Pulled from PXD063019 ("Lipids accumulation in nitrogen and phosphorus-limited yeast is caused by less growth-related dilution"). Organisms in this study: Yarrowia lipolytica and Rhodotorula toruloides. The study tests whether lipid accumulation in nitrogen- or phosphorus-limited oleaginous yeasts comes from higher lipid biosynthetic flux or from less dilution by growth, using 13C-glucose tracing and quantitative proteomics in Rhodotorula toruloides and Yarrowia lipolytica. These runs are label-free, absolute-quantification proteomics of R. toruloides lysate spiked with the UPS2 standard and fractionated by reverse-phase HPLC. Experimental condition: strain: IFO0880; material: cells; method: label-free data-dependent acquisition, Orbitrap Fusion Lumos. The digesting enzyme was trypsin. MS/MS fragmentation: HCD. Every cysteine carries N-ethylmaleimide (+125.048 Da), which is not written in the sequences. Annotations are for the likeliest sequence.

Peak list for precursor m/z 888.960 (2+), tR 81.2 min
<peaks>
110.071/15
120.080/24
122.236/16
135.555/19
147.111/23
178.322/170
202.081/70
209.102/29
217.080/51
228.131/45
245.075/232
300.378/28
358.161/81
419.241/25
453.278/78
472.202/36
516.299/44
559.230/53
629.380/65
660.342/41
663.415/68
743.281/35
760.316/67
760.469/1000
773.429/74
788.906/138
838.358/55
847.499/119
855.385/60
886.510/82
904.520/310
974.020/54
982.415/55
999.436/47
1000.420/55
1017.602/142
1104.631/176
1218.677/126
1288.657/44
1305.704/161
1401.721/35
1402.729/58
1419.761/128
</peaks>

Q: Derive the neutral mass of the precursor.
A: Mass (neutral) 1775.905 Da, computed as (m/z − 1.00728) × 2.

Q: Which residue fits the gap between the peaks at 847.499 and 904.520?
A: Observed difference: 57.021. Matching residue: glycine (G). Residue mass: 57.021.

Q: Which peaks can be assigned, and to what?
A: 453.278 y4, 663.415 y6, 760.469 y7, 847.499 y8, 904.520 y9, 1017.602 y10, 1104.631 y11, 1218.677 y12, 1305.704 y13, 1419.761 y14, 245.075 b2, 358.161 b3, 472.202 b4, 559.230 b5, 886.510 y9-H2O, 1402.729 y14-NH3, 743.281 b7-NH3, 855.385 b8-H2O, 999.436 b10-H2O, 1000.420 b10-NH3, 217.080 a2, 202.081 int. NS, 209.102 int. HA, 228.131 int. IN, 419.241 int. PLHA, 110.071 imm. H

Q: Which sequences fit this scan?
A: DEINSNSLGSPPLHALL (confidence 99%)

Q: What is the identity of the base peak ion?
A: m/z 760.469 is due to y7, that is, the last 7 residues (PPLHALL), charge 1+.

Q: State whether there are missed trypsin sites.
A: No site was missed.

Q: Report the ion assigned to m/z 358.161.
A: The signal at m/z 358.161 is annotated b3: the first 3 residues (DEI), charge 1+.